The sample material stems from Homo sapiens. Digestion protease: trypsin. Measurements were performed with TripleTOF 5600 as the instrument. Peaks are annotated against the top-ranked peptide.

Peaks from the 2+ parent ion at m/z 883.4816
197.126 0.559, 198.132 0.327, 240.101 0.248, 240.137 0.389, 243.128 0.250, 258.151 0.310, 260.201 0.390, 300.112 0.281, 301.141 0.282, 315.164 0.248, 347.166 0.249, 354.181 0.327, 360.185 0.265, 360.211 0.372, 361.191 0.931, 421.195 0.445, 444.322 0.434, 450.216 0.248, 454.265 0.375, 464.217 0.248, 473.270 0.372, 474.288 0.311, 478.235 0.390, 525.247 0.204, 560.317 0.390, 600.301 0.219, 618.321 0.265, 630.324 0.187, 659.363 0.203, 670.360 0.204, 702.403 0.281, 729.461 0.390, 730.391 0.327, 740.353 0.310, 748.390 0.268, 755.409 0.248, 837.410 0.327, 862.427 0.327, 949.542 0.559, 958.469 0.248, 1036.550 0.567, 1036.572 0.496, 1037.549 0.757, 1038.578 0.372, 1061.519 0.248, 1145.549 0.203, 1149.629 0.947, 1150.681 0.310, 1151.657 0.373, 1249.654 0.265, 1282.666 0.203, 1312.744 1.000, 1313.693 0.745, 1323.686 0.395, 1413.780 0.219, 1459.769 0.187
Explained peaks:
- y12, 1312.74
- y11, 1149.63
- b9, 1037.55
- y9, 949.54
- y10, 1036.57
- y4, 444.32
- internal-PVYLS, 560.32
- y7, 729.46
- y2, 260.20
- b2-H2O, 240.14
- b4, 454.27
- b2, 258.15
- b5-NH3, 600.30
Leading candidate: KEPVYLSGYGVELAIK (90%)
Calculated monoisotopic mass: 1764.9662 Da
Cleavages seen: 8 of 15
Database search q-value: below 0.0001
Source protein: UDP-glucose:glycoprotein glucosyltransferase 1 (UGGT1, Q9NYU2)
Protein's organism: Homo sapiens
Residues the ladder does not order: K1-E2, P3-V4, G8-Y9, G10-E12, L13-A14, I15-K16